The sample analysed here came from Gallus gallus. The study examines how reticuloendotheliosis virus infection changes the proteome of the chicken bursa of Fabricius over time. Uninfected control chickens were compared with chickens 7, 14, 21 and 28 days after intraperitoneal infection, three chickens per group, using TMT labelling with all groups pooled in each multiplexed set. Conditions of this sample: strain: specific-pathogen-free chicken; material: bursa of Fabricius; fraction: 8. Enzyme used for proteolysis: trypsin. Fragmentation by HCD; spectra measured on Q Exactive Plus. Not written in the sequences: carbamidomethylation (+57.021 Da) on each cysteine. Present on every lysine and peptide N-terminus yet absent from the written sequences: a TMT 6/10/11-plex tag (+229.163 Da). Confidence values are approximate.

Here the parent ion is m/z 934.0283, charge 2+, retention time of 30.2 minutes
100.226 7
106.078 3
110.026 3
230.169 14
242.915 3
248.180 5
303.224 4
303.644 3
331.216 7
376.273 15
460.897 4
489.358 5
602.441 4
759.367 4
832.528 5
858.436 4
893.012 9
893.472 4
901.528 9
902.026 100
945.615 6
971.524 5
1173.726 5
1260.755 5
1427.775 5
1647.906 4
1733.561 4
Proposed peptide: TEM[Oxidation]SEVLTEILK (99%)
Mods: oxidation on M3; Theoretical neutral mass: 1866.0426 Da; Matched intensity: 77%; Backbone bonds with an ion: 8 of 11; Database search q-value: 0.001; From protein: Mitochondrial import inner membrane translocase subunit TIM44 (TIMM44, F1NU71); Position in protein: 293-304; Protein's organism: Gallus gallus
Fragment annotation: 230.169 cleaved tag | 303.224 a1 | 331.216 b1 | 376.273 y1 | 489.358 y2 | 602.441 y3 | 759.367 b5-CH4SO | 832.528 y5 | 858.436 b6-CH4SO | 902.026 precursor-CH4SO++ | 945.615 y6 | 971.524 b7-CH4SO | 1173.726 y8 | 1260.755 y9 | 1427.775 b11-CH4SO